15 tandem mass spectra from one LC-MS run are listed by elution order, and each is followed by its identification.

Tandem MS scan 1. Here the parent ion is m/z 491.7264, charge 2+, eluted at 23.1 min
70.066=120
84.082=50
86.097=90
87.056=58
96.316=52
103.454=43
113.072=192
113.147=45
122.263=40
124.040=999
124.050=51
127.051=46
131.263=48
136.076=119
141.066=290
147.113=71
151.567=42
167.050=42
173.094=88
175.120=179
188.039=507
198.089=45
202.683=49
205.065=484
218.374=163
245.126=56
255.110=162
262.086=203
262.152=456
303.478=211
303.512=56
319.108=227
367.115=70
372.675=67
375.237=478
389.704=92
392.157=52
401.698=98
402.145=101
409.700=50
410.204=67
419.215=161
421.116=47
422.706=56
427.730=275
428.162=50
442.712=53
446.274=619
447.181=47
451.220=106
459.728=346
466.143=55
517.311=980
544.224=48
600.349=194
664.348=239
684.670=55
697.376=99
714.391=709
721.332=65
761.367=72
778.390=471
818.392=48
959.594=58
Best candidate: M[+15.9949]GNVM[+15.9949]DRK [90%]
Elemental formula: C37H67N13O14S2
Monoisotopic mass: 981.4372 Da
Error: +1.1 ppm
Intensity explained: 31%
Peak identities:
147.113 y1
664.348 y5
778.390 y6
205.065 b2
319.108 b3
600.349 y5-CH4SO
714.391 y6-CH4SO
761.367 y6-NH3
818.392 y7-NH3
409.700 y7-NH3^2
141.066 b2-CH4SO
255.110 b3-CH4SO
459.728 prec-CH4SO^2
84.082 imm(K-NH3)
87.056 imm(N)

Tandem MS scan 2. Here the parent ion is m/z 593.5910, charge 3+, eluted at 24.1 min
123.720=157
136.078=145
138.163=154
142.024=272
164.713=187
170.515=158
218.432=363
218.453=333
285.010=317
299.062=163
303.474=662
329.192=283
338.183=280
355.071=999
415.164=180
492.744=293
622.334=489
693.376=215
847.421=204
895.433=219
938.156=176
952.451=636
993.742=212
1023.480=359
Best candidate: M[+15.9949]ENNNHAGSDAGQVYR [90%]
Elemental formula: C70H107N25O28S
Monoisotopic mass: 1777.7438 Da
Error: +4.1 ppm
Intensity explained: 31%
Peak identities:
338.183 y2
622.334 y5
693.376 y6
895.433 y8
952.451 y9
1023.480 y10
136.078 imm(Y)

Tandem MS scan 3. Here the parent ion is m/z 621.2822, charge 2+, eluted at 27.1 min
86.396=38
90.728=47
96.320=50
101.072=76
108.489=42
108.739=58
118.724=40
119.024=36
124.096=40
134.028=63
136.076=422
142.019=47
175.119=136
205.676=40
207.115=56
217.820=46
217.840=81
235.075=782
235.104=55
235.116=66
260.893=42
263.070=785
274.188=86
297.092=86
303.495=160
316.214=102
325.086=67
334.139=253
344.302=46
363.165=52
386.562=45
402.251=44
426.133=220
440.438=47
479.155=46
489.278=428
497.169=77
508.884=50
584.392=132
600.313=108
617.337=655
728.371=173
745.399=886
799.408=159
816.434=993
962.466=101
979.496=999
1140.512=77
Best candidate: TC[+58.0055]YAQQSQVR [90%]
Peak identities:
175.119 y1
274.188 y2
489.278 y4
617.337 y5
745.399 y6
816.434 y7
979.496 y8
1140.512 y9
263.070 b2
426.133 b3
497.169 b4
600.313 y5-NH3
728.371 y6-NH3
799.408 y7-NH3
962.466 y8-NH3
479.155 b4-H2O
235.075 a2
297.092 C[+58.0055]Y-CO internal
325.086 C[+58.0055]Y internal
363.165 YAQ internal
101.072 imm(Q)
136.076 imm(Y)

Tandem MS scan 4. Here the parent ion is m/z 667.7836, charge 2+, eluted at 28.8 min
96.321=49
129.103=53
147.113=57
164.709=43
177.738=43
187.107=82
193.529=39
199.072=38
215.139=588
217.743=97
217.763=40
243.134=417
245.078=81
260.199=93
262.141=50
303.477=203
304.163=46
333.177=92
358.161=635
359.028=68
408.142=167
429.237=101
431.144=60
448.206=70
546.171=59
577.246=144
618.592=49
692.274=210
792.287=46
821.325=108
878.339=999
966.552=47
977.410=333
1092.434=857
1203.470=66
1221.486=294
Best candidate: IEDVGEDEDADK [99%]
Elemental formula: C53H83N13O27
Monoisotopic mass: 1333.5521 Da
Error: +0.4 ppm
Intensity explained: 80%
Peak identities:
147.113 y1
262.141 y2
333.177 y3
448.206 y4
577.246 y5
692.274 y6
821.325 y7
878.339 y8
977.410 y9
1092.434 y10
1221.486 y11
243.134 b2
358.161 b3
129.103 y1-H2O
1203.470 y11-H2O
215.139 a2
245.078 ED internal
431.144 GEDE internal

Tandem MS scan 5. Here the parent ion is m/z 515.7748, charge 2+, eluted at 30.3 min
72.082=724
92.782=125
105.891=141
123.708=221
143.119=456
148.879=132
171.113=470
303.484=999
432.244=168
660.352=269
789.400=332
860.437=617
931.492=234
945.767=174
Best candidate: VAAEEVDAVK [90%]
Elemental formula: C44H75N11O17
Monoisotopic mass: 1029.5342 Da
Error: +0.8 ppm
Intensity explained: 60%
Peak identities:
432.244 y4
660.352 y6
789.400 y7
860.437 y8
171.113 b2
143.119 a2
72.082 imm(V)

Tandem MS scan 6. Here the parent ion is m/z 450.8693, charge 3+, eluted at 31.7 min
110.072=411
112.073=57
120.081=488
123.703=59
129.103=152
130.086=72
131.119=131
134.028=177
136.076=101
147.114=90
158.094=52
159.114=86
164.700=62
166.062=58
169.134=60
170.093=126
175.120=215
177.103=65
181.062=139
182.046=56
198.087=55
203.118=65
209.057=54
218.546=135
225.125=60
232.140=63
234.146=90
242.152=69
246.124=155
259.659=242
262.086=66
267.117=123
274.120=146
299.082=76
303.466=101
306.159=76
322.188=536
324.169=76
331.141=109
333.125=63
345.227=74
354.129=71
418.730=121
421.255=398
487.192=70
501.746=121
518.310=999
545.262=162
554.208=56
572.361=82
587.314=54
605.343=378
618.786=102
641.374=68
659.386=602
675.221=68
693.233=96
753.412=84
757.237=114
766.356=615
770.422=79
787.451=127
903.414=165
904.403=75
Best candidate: NM[+15.9949]SVHC[+58.0055]SPVFR [90%]
Peak identities:
175.120 y1
322.188 y2
421.255 y3
518.310 y4
259.659 y4^2
605.343 y5
766.356 y6
903.414 y7
501.746 y8^2
545.262 y9^2
618.786 y10^2
262.086 b2
158.094 y1-NH3
198.087 b2-CH4SO
299.082 HC[+58.0055] internal
306.159 SVH-H2O internal
324.169 SVH internal
110.072 imm(H)
120.081 imm(F)

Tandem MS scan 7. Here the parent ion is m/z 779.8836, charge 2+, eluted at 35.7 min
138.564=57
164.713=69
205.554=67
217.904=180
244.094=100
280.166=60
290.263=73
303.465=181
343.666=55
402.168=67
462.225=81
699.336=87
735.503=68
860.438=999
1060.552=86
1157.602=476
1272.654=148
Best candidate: ASQDPTVPSTIGEEK [90%]
Elemental formula: C65H107N17O27
Monoisotopic mass: 1557.7522 Da
Error: +0.3 ppm
Intensity explained: 72%
Peak identities:
462.225 y4
860.438 y8
1060.552 y10
1157.602 y11
1272.654 y12
402.168 b4
699.336 b7
244.094 QD internal

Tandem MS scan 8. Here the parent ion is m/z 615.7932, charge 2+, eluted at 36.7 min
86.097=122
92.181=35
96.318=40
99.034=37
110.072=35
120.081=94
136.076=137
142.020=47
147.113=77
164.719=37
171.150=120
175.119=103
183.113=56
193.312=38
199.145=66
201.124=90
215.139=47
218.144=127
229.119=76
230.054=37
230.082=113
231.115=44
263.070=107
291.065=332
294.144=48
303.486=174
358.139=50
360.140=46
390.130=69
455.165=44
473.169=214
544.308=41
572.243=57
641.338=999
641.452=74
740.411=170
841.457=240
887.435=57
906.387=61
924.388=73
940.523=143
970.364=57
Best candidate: C[+58.0055]EVTVPGNPTR [90%]
Peak identities:
175.119 y1
641.338 y6
740.411 y7
841.457 y8
940.523 y9
291.065 b2
390.130 b3
473.169 b4-H2O
572.243 b5-H2O
263.070 a2
183.113 VT-H2O internal
201.124 VT internal
229.119 EV internal

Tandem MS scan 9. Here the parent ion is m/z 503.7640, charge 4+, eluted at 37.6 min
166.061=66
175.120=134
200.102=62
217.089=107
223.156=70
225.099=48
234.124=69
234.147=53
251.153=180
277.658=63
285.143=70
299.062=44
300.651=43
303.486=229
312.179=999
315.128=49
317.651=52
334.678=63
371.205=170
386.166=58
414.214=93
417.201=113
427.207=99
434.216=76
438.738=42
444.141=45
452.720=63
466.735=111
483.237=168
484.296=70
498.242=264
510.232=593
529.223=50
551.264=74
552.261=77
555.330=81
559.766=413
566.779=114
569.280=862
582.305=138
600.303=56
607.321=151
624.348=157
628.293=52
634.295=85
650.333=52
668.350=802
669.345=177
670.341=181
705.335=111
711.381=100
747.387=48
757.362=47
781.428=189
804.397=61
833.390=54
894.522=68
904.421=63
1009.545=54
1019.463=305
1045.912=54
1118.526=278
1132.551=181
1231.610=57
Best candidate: VPQAHAEAQADLLVAADHR [98%]
Elemental formula: C86H138N28O28
Monoisotopic mass: 2011.0235 Da
Error: +1.7 ppm
Intensity explained: 52%
Peak identities:
175.120 y1
312.179 y2
427.207 y3
498.242 y4
569.280 y5
285.143 y5^2
668.350 y6
334.678 y6^2
781.428 y7
894.522 y8
1009.545 y9
804.397 b8
466.735 b9^2
1118.526 b11
559.766 b11^2
1231.610 b12
551.264 y5-H2O
650.333 y6-H2O
200.102 QA internal
315.128 QAD internal
386.166 AQAD internal
434.216 PQAH internal
634.295 PQAHAE internal

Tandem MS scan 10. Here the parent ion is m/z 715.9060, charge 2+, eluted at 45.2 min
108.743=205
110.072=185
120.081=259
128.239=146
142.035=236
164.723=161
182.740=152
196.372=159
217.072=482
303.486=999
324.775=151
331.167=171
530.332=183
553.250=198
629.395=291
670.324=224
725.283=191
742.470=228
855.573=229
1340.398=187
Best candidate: AVNSGM[+15.9949]IIVGGGVIK [90%]
Elemental formula: C62H111N17O19S
Monoisotopic mass: 1429.7963 Da
Error: +0.8 ppm
Intensity explained: 18%
Peak identities:
530.332 y6
629.395 y7
742.470 y8
855.573 y9

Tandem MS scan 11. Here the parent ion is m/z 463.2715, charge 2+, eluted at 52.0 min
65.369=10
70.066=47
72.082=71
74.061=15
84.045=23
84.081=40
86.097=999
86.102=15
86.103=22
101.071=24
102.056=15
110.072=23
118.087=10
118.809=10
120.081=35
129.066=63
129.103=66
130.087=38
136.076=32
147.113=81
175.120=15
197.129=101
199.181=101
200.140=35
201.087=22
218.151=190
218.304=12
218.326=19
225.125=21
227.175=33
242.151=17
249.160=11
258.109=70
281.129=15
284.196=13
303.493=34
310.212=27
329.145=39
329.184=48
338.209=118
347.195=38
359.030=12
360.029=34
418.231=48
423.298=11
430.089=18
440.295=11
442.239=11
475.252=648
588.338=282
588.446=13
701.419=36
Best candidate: [-17.0265]-QILLGAEAK [99%]
Elemental formula: C42H72N10O13
Monoisotopic mass: 924.5280 Da
Error: +0.4 ppm
Intensity explained: 86%
Peak identities:
147.113 y1
218.151 y2
347.195 y3
418.231 y4
475.252 y5
588.338 y6
701.419 y7
225.125 b2
338.209 b3
129.103 y1-H2O
130.087 y1-NH3
200.140 y2-H2O
329.184 y3-H2O
84.045 a1
197.129 a2
310.212 a3
129.066 GA internal
199.181 IL-CO internal
201.087 AE internal
227.175 IL internal
242.151 LGA internal
258.109 GAE internal
284.196 LLG internal
329.145 GAEA internal
84.081 imm(K-NH3)
86.097 imm(L/I)
101.071 imm(Q)
102.056 imm(E)

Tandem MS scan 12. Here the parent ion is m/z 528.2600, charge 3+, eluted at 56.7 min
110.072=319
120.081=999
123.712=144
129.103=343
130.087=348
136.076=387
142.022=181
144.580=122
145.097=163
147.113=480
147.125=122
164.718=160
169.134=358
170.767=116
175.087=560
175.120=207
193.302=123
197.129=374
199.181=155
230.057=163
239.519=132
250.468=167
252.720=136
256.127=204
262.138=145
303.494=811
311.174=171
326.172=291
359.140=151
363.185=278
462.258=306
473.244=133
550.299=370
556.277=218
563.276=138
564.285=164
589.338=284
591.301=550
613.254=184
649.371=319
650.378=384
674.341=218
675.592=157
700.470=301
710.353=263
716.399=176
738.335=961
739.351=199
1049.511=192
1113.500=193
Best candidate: ATTPVEFVM[+15.9949]EVTDK [99%]
Elemental formula: C69H111N15O25S
Monoisotopic mass: 1581.7596 Da
Error: -0.9 ppm
Intensity explained: 41%
Peak identities:
147.113 y1
262.138 y2
363.185 y3
462.258 y4
591.301 y5
738.335 y6
1113.500 y9
129.103 y1-H2O
130.087 y1-NH3
674.341 y6-CH4SO
1049.511 y9-CH4SO
256.127 b3-H2O
145.097 a2
326.172 PVE internal
473.244 PVEF internal
120.081 imm(F)

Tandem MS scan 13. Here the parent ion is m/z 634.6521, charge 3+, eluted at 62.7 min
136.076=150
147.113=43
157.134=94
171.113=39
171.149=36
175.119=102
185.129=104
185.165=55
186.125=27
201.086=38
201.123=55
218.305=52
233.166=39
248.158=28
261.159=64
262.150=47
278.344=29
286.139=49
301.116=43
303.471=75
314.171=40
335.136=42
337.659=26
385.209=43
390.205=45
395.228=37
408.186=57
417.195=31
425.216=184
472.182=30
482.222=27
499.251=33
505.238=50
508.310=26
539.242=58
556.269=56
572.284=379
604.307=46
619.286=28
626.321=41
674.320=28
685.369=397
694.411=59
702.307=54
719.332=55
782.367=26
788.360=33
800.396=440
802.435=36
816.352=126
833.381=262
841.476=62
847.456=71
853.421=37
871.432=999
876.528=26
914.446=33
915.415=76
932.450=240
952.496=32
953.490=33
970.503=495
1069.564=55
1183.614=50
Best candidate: LAEANGYNVVADLFYSR [99%]
Elemental formula: C86H128N22O27
Monoisotopic mass: 1900.9319 Da
Error: +1.3 ppm
Intensity explained: 81%
Peak identities:
175.119 y1
262.150 y2
425.216 y3
572.284 y4
685.369 y5
800.396 y6
871.432 y7
970.503 y8
1069.564 y9
1183.614 y10
185.129 b2
314.171 b3
385.209 b4
499.251 b5
556.269 b6
719.332 b7
833.381 b8
932.450 b9
408.186 y3-NH3
853.421 y7-H2O
952.496 y8-H2O
482.222 b5-NH3
539.242 b6-NH3
702.307 b7-NH3
816.352 b8-NH3
914.446 b9-H2O
915.415 b9-NH3
157.134 a2
171.113 VA internal
201.086 AE internal
233.166 LF-CO internal
261.159 LF internal
286.139 VAD internal
335.136 NGY internal
136.076 imm(Y)

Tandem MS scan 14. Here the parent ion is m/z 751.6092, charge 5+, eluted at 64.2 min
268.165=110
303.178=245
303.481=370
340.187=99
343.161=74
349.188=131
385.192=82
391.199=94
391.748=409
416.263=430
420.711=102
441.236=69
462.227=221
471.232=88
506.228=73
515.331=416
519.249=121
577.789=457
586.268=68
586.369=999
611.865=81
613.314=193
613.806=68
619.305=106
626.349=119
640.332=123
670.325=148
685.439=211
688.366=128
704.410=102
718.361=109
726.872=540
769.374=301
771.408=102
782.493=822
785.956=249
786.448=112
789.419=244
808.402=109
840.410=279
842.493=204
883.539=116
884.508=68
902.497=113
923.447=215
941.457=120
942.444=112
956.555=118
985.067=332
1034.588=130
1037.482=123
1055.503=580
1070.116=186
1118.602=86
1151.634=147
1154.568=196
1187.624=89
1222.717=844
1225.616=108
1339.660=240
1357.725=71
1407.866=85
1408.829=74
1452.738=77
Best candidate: IPVDSQEATNVANIYAVGDIIYGKPELTPVAVLAGR [90%]; PIVDSQEATNVANIYAVGDIIYGKPELTPVAVLAGR [10%]
Elemental formula: C169H273N43O53
Monoisotopic mass: 3752.9989 Da
Error: +2.9 ppm
Intensity explained: 68%
Peak identities, assuming the first:
303.178 y3
416.263 y4
515.331 y5
586.369 y6
685.439 y7
782.493 y8
391.748 y8^2
883.539 y9
1222.717 y12
611.865 y12^2
704.410 y14^2
785.956 y15^2
842.493 y16^2
956.555 y18^2
985.067 y19^2
1034.588 y20^2
1070.116 y21^2
1151.634 y22^2
640.332 b6
769.374 b7
840.410 b8
941.457 b9
1055.503 b10
1154.568 b11
1225.616 b12
1339.660 b13
1452.738 b14
923.447 b9-H2O
1037.482 b10-H2O
268.165 PVA internal
340.187 PEL internal
343.161 AVGD internal
349.188 YGK internal
391.199 NIY internal
441.236 PELT internal

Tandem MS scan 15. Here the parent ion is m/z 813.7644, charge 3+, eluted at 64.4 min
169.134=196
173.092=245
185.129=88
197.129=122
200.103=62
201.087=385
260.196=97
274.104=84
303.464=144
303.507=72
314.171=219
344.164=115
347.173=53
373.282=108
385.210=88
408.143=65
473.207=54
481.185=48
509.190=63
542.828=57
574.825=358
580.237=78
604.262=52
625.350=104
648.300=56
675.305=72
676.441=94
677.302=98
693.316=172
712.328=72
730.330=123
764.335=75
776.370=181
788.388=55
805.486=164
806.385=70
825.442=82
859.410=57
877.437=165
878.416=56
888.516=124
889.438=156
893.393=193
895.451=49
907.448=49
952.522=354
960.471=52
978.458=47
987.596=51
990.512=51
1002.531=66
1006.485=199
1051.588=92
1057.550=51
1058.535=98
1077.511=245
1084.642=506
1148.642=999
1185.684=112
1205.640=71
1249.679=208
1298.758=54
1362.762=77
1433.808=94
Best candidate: AELATDEYLALTPVM[+15.9949]EGFVILK [99%]
Elemental formula: C112H179N23O35S
Monoisotopic mass: 2438.2655 Da
Error: +2.4 ppm
Intensity explained: 71%
Peak identities:
260.196 y2
373.282 y3
676.441 y6
805.486 y7
952.522 y8
1051.588 y9
1148.642 y10
574.825 y10^2
1249.679 y11
625.350 y11^2
1362.762 y12
1433.808 y13
201.087 b2
314.171 b3
385.210 b4
730.330 b7
893.393 b8
1006.485 b9
1077.511 b10
888.516 y8-CH4SO
987.596 y9-CH4SO
1084.642 y10-CH4SO
542.828 y10-CH4SO^2
1185.684 y11-CH4SO
173.092 a2
169.134 PV-CO internal
185.129 LA internal
197.129 PV internal
344.164 PVM[+15.9949] internal
408.143 DEY internal
473.207 PVM[+15.9949]E internal
509.190 TDEY internal
677.302 PVM[+15.9949]EGF internal

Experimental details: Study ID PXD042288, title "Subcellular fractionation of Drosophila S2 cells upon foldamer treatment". The sample originates from Drosophila melanogaster. Conditions of this sample: material: cultured cells; medium: Schneider's Drosophila medium; time: 48 h. The sample was digested using trypsin. Data were collected with HCD fragmentation on Q Exactive HF.